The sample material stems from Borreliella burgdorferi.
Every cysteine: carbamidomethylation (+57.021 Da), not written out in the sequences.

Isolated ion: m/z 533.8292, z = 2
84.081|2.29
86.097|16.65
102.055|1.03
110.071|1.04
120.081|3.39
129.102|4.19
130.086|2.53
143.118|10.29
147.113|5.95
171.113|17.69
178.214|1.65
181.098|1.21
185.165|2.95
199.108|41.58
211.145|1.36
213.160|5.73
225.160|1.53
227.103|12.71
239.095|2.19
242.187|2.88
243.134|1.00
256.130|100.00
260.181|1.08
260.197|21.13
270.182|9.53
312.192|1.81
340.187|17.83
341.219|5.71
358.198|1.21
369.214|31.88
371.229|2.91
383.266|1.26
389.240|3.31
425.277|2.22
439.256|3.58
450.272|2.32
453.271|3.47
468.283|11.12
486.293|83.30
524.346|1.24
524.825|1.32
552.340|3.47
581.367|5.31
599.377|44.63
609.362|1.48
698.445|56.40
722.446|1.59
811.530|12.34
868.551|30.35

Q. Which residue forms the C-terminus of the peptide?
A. Lysine, written K.

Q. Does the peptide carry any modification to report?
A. Modified: yes (acetylation on the N-terminus and deamidation on N7).

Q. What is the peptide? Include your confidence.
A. (+42.01)-NVILPLN(+0.98)LK (high, 99%)

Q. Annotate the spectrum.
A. 84.08 [imm(K-NH3)]; 86.10 [imm(L/I)]; 129.10 [y1-H2O]; 130.09 [y1-NH3]; 147.11 [y1]; 185.17 [internal-VI-CO]; 211.15 [internal-LP]; 213.16 [internal-VI]; 242.19 [y2-H2O]; 256.13 [b2]; 260.20 [y2]; 341.22 [a3]; 358.20 [y3-NH3]; 369.21 [b3]; 439.26 [internal-LPLN(+0.98)]; 524.83 [prec-H2O^2+]; 698.45 [y6]; 811.53 [y7]

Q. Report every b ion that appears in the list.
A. b2 and b3.

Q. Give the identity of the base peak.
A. The peak at m/z 256.130 belongs to b2, i.e. the first 2 residues (NV), charge 1+.